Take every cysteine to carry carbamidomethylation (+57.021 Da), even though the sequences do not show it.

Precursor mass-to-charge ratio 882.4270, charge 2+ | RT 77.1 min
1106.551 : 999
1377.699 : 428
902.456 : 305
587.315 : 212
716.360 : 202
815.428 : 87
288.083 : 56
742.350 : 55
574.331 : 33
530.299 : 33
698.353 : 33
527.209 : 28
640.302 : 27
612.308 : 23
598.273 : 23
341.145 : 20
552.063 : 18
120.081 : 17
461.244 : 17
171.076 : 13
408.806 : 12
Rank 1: GDDVGTLGFSVEGPSQAK (prob. 90%)
PTMs: none
Elemental formula: C75H118N20O29
Matched intensity: 92%
Bond coverage: 8 of 17
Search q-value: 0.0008
Fragment matches: 1106.551: y11, 1377.699: y14, 902.456: y9, 587.315: y6, 716.360: y7, 815.428: y8, 288.083: b3, 530.299: y5, 698.353: y7-18, 527.209: b6-18, 640.302: b7-18, 120.081: immonium F

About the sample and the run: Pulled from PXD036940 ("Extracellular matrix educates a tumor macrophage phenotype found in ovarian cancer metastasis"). This sample is of Homo sapiens origin. Recorded for this sample: clinical group: ovarian cancer metastasis; extract: ECM enrichment, urea solubilization, trypsin digest. Digestion: trypsin. Acquisition instrument: Q Exactive.